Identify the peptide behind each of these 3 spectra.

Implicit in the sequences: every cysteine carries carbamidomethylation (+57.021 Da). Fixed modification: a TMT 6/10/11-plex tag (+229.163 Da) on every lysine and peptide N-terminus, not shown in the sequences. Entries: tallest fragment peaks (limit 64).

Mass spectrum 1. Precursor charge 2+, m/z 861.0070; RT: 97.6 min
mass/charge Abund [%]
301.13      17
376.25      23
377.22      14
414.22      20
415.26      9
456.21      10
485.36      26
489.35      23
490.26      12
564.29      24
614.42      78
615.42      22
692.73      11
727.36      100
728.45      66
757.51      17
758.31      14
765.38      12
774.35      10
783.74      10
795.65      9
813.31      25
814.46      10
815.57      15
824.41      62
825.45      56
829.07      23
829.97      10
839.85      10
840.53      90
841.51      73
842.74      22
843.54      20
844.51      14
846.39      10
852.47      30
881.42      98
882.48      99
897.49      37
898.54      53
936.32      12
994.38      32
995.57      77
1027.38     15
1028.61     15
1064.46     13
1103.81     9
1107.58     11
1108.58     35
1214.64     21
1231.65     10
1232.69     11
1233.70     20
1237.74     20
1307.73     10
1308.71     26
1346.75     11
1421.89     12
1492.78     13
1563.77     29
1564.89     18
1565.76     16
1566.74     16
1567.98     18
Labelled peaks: y1 376.25; y3 564.29; y4 727.36; y5 824.41; y6 881.42; y7 994.38; y8 1107.58; y10 1307.73; b1 301.13; b2 414.22; b3 485.36; b4 614.42; b6 840.53; b7 897.49; b10 1214.64; b4 13C 615.42
Top candidate: ALAELLGPYGMK
Match confidence: 99%
Molecular formula: C74[13C]8H135N15[15N]2O20S
Cleavages seen: 11 of 11
From protein: Nck-associated protein 1-like (NCKAP1L, P55160)

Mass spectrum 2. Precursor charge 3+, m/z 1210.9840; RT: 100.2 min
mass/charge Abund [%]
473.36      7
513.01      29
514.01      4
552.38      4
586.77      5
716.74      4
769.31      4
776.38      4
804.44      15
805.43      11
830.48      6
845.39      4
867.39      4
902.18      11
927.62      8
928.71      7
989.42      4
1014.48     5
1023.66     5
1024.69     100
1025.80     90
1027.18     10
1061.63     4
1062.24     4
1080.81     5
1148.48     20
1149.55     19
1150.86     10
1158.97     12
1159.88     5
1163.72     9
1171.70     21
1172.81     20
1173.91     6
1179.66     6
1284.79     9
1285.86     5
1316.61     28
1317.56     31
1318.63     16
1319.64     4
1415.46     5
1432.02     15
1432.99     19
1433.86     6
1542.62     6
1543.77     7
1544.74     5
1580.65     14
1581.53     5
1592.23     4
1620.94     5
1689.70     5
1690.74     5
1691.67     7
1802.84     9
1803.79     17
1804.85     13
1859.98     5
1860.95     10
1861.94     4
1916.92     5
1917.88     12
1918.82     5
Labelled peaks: y2 473.36; y3 830.48; y4 927.62; y5 1024.69; y5++ 513.01; y6 1171.70; y7 1284.79; y8 1432.02; b5 804.44; b8 1148.48; b10 1316.61; b12 1542.62; b13 1689.70; b13++ 845.39; b14 1802.84; b14++ 902.18; b15 1859.98; b16 1916.92; a5 776.38; y7 13C 1285.86; b12 13C 1543.77; b13 13C 1690.74
Top candidate: YGPPCPSCPAPEFLGGPSVFLFPPKPK
Match confidence: 99%
Molecular formula: C164[13C]12H263N34[15N]3O41S2
Cleavages seen: 15 of 26
From protein: Immunoglobulin heavy constant gamma 4 (IGHG4, P01861)

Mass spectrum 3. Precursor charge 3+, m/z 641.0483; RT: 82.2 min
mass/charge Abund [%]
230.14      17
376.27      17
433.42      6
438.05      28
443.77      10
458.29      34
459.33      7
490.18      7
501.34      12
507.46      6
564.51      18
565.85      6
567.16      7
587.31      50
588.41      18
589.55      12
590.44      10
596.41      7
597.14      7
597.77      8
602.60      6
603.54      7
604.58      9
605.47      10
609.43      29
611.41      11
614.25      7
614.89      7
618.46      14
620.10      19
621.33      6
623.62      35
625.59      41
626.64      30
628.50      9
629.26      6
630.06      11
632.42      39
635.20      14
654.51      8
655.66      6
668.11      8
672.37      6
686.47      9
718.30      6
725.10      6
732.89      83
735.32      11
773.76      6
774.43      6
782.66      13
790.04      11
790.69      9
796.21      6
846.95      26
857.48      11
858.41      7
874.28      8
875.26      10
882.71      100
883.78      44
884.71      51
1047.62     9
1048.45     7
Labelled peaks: y1 376.27; y2 490.18; y3 587.31; y4 686.47; y7 1047.62; y8++ 602.60; y10++ 732.89; y11++ 790.04; b2 458.29; b3 605.47; b4 718.30; b5++ 438.05; b8++ 618.46; b9++ 668.11; b11++ 773.76; b5-NH3 857.48; b8-H2O++ 609.43; precursor-H2O+++ 635.20; b2 13C 459.33; y3 13C 588.41; b5-NH3 13C 858.41
Top candidate: LDFLRPYTVPNK
Match confidence: 95%
Molecular formula: C85[13C]8H147N19[15N]2O22
Cleavages seen: 9 of 11
From protein: Proteasome subunit beta type-7 (PSMB7, Q99436)

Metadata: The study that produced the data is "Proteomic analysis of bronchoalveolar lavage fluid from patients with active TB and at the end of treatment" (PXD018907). The sample comes from Homo sapiens. The sample: material: bronchoalveolar lavage fluid supernatant; mixed groups: active TB pretreatment and end of treatment in one TMT set; extract: albumin and IgG depleted, C18 StageTip fractionated peptides; fraction: fraction 9. For digestion, trypsin was used. Spectra were acquired by CID fragmentation; the instrument was Orbitrap Fusion Lumos. Fragment m/z values are accurate only to about 0.5.